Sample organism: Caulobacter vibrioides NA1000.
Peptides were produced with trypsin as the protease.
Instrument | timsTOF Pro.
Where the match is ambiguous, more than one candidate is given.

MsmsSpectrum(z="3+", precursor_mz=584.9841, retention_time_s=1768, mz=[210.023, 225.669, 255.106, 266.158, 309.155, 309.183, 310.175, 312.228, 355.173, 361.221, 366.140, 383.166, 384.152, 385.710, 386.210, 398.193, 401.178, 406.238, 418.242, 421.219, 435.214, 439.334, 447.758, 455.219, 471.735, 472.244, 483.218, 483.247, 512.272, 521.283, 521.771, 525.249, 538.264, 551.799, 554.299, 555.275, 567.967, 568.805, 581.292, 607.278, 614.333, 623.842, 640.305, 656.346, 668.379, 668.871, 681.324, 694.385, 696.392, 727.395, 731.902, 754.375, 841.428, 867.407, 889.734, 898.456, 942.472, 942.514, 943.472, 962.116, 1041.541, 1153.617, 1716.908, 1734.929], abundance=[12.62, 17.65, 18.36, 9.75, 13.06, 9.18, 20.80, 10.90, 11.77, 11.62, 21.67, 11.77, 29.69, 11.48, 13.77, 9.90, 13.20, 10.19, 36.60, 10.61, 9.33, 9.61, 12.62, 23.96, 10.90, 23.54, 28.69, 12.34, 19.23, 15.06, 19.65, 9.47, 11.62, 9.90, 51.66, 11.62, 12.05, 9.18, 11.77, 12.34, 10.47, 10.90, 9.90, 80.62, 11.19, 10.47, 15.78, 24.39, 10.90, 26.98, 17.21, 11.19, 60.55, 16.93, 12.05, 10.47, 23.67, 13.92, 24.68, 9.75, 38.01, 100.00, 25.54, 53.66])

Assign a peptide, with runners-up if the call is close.
QGSQVVIVTNATHGVSR
ID confidence: very high, 99%
Could also be: none close

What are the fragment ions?
255.106: b3-H2O
312.228: VVI internal
361.221: y3
383.166: b4-H2O
384.152: b4-NH3
401.178: b4
418.242: y4
421.219: y8^2+
471.735: y9^2+
483.218: b5-NH3
512.272: y10-H2O^2+
521.283: y10^2+
538.264: y5-NH3
568.805: y11-H2O^2+
656.346: y6
668.379: y13-NH3^2+
694.385: b7-H2O
727.395: y7
731.902: y14-H2O^2+
841.428: y8
942.472: y9
943.472: y9 isotope
1041.541: y10

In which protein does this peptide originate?
Proline iminopeptidase (CCNA_00357, A0A0H3C4C7), residues 422 to 438.